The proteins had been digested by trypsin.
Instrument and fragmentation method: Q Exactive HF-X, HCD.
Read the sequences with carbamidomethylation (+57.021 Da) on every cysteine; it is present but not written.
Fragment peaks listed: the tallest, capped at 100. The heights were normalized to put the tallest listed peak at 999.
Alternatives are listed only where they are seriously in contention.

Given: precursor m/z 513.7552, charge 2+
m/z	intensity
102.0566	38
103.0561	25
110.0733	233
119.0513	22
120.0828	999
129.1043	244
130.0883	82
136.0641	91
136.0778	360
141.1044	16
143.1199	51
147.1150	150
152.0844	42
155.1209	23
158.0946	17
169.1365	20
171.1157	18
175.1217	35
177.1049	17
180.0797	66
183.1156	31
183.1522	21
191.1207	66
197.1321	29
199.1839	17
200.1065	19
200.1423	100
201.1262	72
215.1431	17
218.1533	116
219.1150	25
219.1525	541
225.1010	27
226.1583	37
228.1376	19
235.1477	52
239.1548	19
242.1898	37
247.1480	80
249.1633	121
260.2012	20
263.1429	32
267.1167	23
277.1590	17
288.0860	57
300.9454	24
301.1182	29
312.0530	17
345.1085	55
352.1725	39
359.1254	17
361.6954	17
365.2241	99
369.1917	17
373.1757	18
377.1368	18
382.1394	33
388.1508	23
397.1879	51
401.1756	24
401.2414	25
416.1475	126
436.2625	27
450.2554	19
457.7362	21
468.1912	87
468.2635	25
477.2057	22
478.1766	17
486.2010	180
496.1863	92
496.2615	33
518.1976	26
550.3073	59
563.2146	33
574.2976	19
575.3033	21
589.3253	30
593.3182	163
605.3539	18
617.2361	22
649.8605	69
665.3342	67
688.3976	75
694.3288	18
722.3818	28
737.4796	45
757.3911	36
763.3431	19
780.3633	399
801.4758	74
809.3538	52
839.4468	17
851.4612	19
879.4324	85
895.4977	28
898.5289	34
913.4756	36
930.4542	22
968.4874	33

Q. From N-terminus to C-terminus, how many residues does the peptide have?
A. It contains 9 residues.

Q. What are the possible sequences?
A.
#1 FVDDNAFAK 99%

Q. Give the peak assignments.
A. {"147.12": "y1", "218.15": "y2", "365.22": "y3", "436.26": "y4", "550.31": "y5", "665.33": "y6", "780.36": "y7", "879.43": "y8", "247.15": "b2", "477.21": "b4", "809.35": "b7", "129.10": "y1-H2O", "130.09": "y1-NH3", "200.14": "y2-H2O", "201.13": "y2-NH3", "763.34": "y7-NH3", "219.15": "a2", "191.12": "AF-CO internal", "219.12": "AF internal", "301.12": "DNA internal", "345.11": "DDN internal", "416.15": "DDNA internal", "120.08": "Imm-F"}

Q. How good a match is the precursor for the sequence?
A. Using the theoretical m/z of 513.7482, one obtains an error of +13.7 ppm.

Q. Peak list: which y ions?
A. y1, y2, y3, y4, y5, y6, y7 and y8.

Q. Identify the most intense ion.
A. The peak at m/z 120.0828 is Imm-F: the immonium ion of phenylalanine.

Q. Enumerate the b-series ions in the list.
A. b2, b4 and b7.